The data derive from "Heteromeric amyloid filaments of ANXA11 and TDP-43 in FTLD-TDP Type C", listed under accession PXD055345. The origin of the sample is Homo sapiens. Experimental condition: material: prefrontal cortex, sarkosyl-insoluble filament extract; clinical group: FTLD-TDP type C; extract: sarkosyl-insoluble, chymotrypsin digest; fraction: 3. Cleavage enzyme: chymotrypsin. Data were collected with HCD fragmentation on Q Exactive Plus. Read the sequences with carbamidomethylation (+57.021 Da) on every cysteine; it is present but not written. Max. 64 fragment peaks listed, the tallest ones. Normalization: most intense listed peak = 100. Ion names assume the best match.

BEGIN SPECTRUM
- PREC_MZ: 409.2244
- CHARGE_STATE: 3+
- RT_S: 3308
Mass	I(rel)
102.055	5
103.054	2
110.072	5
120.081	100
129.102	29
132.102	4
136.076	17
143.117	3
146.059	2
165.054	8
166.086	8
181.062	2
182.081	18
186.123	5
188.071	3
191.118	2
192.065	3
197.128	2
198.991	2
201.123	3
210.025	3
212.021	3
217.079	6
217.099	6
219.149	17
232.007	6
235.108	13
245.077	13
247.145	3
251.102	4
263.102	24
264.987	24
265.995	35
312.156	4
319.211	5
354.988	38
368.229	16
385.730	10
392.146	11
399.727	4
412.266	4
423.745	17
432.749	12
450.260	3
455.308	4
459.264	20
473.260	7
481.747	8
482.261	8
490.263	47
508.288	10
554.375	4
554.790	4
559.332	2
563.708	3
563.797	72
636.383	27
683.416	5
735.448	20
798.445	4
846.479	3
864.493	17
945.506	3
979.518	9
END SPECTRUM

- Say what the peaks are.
  182.081 = y1; 508.288 = y4; 636.383 = y5; 735.448 = y6; 368.229 = y6++; 864.493 = y7; 432.749 = y7++; 979.518 = y8; 490.263 = y8++; 563.797 = y9++; 247.145 = b2; 846.479 = y7-H2O; 423.745 = y7-H2O++; 481.747 = y8-NH3++; 554.790 = y9-H2O++; 219.149 = a2; 235.108 = int FD-CO; 245.077 = int DE; 263.102 = int FD; 392.146 = int FDE; 455.308 = int KRGI; 102.055 = imm(E); 120.081 = imm(F); 136.076 = imm(Y)

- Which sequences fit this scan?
  1. VFDEVKRGIY (confident)